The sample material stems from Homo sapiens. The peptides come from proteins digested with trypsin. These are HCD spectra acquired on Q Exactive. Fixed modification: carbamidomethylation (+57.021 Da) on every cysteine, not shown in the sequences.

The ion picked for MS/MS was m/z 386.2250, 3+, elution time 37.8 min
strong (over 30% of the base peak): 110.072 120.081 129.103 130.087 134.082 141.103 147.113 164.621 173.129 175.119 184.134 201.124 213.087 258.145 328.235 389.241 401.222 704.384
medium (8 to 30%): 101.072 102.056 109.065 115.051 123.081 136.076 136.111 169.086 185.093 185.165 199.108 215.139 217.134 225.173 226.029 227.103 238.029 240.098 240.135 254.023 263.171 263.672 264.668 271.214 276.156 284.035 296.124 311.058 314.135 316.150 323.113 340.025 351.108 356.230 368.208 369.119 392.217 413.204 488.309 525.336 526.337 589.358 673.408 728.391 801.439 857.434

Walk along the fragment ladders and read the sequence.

Precursor at m/z 386.2250 and 3+, hence neutral mass 1155.653 Da.

Start at 19.018 (water plus a proton) and follow the y series from the C-terminus:
y1 147.113: +128.095 = K
y2 276.156: +129.043 = E
y3 389.241: +113.085 = L/I
y4 488.309: +99.068 = V
y5 589.358: +101.049 = T
y6 704.384: +115.026 = D
y7 801.439: +97.055 = P
From the last y ion to the whole peptide (MH+): 355.22 = an unresolved gap

Reading, N- to C-terminus: {355.22}PDTVLEK (unresolved stretches are given as masses). Mass does not tell L from I, so L stands for either.

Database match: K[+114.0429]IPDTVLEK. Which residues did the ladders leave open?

- K[+114.0429]I: calculated 355.222, observed 355.22
Peptide mass: 1155.650 Da (calculated).

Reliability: 0.99
Ion assignments:
- 102.06: immonium E
- 129.10: y(1)-H2O
- 130.09: y(1)-NH3
- 147.11: y(1)
- 258.15: y(2)-H2O
- 276.16: y(2)
- 296.12: internal PDT-H2O
- 314.14: internal PDT
- 316.15: internal DTV
- 328.24: a(2)
- 356.23: b(2)
- 389.24: y(3)
- 392.22: y(7)-H2O 2+
- 401.22: y(7) 2+
- 413.20: internal PDTV
- 488.31: y(4)
- 589.36: y(5)
- 704.38: y(6)
- 801.44: y(7)